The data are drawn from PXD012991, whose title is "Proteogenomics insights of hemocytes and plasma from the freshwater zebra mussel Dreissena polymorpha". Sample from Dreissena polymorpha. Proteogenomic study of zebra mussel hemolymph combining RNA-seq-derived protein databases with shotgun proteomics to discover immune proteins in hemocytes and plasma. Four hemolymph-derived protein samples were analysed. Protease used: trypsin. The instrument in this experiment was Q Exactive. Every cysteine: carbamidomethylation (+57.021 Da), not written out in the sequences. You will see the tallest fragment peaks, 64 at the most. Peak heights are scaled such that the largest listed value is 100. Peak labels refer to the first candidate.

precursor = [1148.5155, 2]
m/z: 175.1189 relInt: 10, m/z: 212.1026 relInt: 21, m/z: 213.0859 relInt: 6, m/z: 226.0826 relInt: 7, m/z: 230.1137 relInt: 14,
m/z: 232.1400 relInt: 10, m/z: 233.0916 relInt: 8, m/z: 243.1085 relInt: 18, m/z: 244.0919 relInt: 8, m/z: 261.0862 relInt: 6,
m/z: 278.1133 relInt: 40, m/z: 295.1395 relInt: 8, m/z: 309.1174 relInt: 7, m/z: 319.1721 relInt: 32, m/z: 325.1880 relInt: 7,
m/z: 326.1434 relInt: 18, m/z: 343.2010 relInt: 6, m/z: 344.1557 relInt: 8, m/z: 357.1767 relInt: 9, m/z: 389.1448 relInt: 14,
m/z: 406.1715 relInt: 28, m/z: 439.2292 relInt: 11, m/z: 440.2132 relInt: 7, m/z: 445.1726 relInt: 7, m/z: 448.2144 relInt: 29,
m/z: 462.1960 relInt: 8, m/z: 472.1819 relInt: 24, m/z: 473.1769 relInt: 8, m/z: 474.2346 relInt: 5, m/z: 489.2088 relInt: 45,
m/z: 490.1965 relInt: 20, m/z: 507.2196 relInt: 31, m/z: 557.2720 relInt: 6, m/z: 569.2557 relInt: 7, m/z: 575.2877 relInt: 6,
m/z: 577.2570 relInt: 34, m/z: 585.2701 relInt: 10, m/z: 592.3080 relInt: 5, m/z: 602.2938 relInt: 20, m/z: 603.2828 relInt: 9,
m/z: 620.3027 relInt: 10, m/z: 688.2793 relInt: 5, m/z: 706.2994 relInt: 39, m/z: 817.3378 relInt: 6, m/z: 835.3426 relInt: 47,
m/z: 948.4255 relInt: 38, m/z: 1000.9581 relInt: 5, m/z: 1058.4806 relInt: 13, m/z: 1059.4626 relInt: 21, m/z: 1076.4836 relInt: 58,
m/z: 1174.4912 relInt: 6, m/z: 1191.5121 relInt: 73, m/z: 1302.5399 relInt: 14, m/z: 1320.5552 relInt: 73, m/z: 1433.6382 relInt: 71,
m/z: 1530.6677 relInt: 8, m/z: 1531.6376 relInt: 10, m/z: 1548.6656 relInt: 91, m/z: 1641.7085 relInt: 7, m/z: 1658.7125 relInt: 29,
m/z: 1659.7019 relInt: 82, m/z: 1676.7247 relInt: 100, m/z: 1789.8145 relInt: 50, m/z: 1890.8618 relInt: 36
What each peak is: 1676.7247 [y14]; 1548.6656 [y13]; 1659.7019 [y14-NH3]; 1320.5552 [y11]; 1191.5121 [y10]; 1433.6382 [y12]; 1076.4836 [y9]; 1789.8145 [y15]; 835.3426 [y7]; 489.2088 [b4-H2O]; 278.1133 [b2]; 706.2994 [y6]; 948.4255 [y8]; 1890.8618 [y16]; 577.2570 [y5]; 319.1721 [y3]; 507.2196 [b4]; 448.2144 [y4]; 1658.7125 [y14-H2O]; 406.1715 [b3]; 1059.4626 [y9-NH3]; 212.1026 [int. QT-H2O]; 602.2938 [b5-H2O]; 490.1965 [b4-NH3]; 326.1434 [int. NQT-H2O]; 243.1085 [int. NQ]; 389.1448 [b3-NH3]; 230.1137 [int. QT]; 1302.5399 [y11-H2O]; 1058.4806 [y9-H2O]; 1531.6376 [y13-NH3]; 620.3027 [b5]; 232.1400 [y2]; 175.1189 [y1]; 603.2828 [b5-NH3]; 357.1767 [int. IQD]; 344.1557 [int. NQT]; 244.0919 [int. QD]; 1530.6677 [y13-H2O]; 261.0862 [b2-NH3]; 1174.4912 [y10-NH3]; 817.3378 [y7-H2O]; 1000.9581 [y17-H2O²⁺]; 592.3080 [a5]
Match: YNQTIQDLEDQLEEEESGR
Reliability: very strong, 99%
Lower-ranked matches: none found
Modified residues: none
Theoretical neutral mass: 2295.0139 Da
Explained intensity: 89%
Backbone bonds with an ion: 17 of 18
Species: Dreissena polymorpha
Order taken from the database: Y1-N2